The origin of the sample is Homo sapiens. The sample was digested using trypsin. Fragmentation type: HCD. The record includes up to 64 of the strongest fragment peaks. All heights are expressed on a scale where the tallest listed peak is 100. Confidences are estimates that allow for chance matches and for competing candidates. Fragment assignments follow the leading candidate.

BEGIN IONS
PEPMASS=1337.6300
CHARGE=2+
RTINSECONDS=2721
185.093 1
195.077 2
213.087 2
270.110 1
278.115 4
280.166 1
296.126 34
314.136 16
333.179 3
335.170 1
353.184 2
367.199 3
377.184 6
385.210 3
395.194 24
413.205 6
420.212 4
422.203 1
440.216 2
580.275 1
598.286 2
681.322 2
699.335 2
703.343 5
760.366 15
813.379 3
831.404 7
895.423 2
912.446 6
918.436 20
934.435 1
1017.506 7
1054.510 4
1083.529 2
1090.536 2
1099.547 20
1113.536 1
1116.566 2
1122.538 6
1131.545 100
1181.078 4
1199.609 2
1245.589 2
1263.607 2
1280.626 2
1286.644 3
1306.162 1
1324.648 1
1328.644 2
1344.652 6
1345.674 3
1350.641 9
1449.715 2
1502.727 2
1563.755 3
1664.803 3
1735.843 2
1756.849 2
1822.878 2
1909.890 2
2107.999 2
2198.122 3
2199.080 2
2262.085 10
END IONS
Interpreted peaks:
m/z 1131.545: y(23)²⁺
m/z 296.126: b(3)-H2O
m/z 395.194: b(4)-H2O
m/z 918.436: y(9)
m/z 1099.547: y(11)-NH3
m/z 314.136: b(3)
m/z 760.366: y(7)
m/z 2262.085: y(23)
m/z 1350.641: y(13)
m/z 831.404: y(8)
m/z 1017.506: y(10)
m/z 413.205: b(4)
m/z 1122.538: y(23)-H2O²⁺
m/z 703.343: y(6)
m/z 1181.078: y(24)²⁺
m/z 1054.510: y(21)²⁺
m/z 420.212: y(4)
m/z 385.210: a(4)
m/z 1664.803: y(16)
m/z 1286.644: y(13)-CH4SO
m/z 333.179: y(3)
m/z 1563.755: y(15)
m/z 1735.843: y(17)
m/z 1116.566: y(11)
m/z 1263.607: y(12)
m/z 213.087: b(2)
m/z 1245.589: y(12)-H2O
m/z 195.077: b(2)-H2O
m/z 1449.715: y(14)
m/z 1756.849: b(18)
m/z 1909.890: y(19)
m/z 353.184: internal PGPT
m/z 440.216: internal PGPTS
m/z 1822.878: y(18)
m/z 1328.644: parent-H2O²⁺
m/z 2107.999: y(21)
m/z 1199.609: y(12)-CH4SO
m/z 1324.648: b(14)
m/z 185.093: a(2)
Suggested sequence: DPTVPGPTSSATNVSM(ox)VVSAGPWSGEK
Estimated confidence: 90%
Modified residues: oxidation on M16
Monoisotopic mass: 2673.2592 Da
Mass error: -5.1 ppm
Matched intensity: 85%
Protein match: NBPF family member NBPF3 (NBPF3, Q9H094)